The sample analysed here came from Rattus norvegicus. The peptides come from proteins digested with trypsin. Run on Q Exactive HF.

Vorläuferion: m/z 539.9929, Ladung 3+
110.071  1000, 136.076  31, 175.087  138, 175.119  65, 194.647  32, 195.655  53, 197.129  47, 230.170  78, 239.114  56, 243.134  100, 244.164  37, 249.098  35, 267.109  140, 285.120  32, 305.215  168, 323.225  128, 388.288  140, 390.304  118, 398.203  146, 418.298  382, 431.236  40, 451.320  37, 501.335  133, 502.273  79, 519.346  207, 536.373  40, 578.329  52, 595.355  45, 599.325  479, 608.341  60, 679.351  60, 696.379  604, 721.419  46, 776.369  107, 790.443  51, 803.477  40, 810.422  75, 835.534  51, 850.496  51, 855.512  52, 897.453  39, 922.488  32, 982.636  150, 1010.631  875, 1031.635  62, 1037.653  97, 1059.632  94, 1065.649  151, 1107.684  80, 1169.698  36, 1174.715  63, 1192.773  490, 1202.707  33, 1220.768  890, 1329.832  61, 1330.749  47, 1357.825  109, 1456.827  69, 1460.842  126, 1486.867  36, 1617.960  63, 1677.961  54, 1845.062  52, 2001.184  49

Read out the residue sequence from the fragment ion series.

Precursor m/z = 539.9929, charge = 3+, neutral mass = 1616.957 Da.

b series, N-terminal residue first, counted from a proton (1.007):
b1 418.298: +417.291 = L/I with the terminal +304.21
b2 578.329: +160.031 = C(+57.02)
b3 1010.631: +432.302 = K(+304.21)
b4 1107.684: +97.053 = P
b5 1220.768: +113.084 = L/I
b6 1357.825: +137.057 = H
b7 1486.867: +129.042 = E
Last b ion to MH+ minus water: 113.09 = L/I

The matched peptide reads [TMTpro]-IC[Carbamidomethyl]K[TMTpro]PLHEL and has a calculated mass of 1616.957 Da. These steps cannot tell L from I.

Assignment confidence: 0.99
Fragment annotation: H immonium 110.071, int HE-CO 239.114, y2-H2O 243.134, int HE-H2O 249.098, int HE 267.109, tag ion 305.215, a1 390.304, y3 398.203, b1 418.298, b2 578.329, y5 608.341, int C[Carbamidomethyl]K[TMTpro]PL 803.477, a3 982.636, b3 1010.631, b4 1107.684, a5 1192.773, b5 1220.768, a6 1329.832, b6 1357.825, b7 1486.867, prec 1617.960